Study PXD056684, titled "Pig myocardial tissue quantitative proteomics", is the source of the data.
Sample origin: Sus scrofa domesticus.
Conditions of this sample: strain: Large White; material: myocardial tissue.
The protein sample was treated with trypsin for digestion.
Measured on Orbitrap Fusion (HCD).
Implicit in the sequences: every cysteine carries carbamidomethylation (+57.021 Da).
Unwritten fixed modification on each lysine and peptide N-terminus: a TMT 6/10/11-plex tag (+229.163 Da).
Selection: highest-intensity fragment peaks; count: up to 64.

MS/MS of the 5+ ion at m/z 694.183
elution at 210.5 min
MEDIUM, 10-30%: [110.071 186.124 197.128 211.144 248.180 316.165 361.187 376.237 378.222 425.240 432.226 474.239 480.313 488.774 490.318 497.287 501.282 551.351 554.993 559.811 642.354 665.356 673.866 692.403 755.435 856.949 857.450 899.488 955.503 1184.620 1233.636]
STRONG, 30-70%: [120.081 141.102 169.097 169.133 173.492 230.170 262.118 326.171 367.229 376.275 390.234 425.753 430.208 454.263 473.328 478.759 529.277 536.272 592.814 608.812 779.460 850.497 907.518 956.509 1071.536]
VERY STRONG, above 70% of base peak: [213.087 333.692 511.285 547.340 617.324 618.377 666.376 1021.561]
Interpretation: HIADLAGNPDLVLPVPAFNVIN(+0.98)GGSHAGNK [near certain]
Modified residues: deamidation on N22; Theoretical neutral mass: 3465.8774 Da; Neutral mass: 3465.879 Da; Order not shown by the fragments: V12-V15, P16-N19, G24-S25
Peaks accounted for: 617.324 -> b10++; 213.087 -> int PD; 666.376 -> b4; 547.340 -> y3; 511.285 -> b8++; 1021.561 -> b8; 333.692 -> b4++; 618.377 -> y4; 536.272 -> y9++; 1071.536 -> y9; 608.812 -> b10-NH3++; 390.234 -> b5++; 230.170 -> cleaved tag; 956.509 -> y8; 430.208 -> int PAFN; 169.097 -> int PA; 592.814 -> y10++; 326.171 -> int PDL; 376.275 -> y1; 454.263 -> b7++; 779.460 -> b5; 367.229 -> b1; 850.497 -> b6; 141.102 -> int PA-CO; 169.133 -> int PV-CO; 907.518 -> b7; 478.759 -> y8++; 529.277 -> int PAFNV; 425.753 -> b6++; 120.081 -> Imm-F; 262.118 -> int FN; 316.165 -> int PAF; 1184.620 -> y10; 480.313 -> b2; 490.318 -> y2; 857.450 -> y15++ M+1; 755.435 -> y5; 551.351 -> b3; 378.222 -> y5++; 110.071 -> Imm-H; 856.949 -> y15++; 673.866 -> b11++; 361.187 -> int FNV; 197.128 -> int PV; 642.354 -> y11++; 665.356 -> b11-NH3++; 1233.636 -> b10; 559.811 -> b9++; 432.226 -> int AFNV; 425.240 -> int PDLV; 211.144 -> int LP; 899.488 -> y7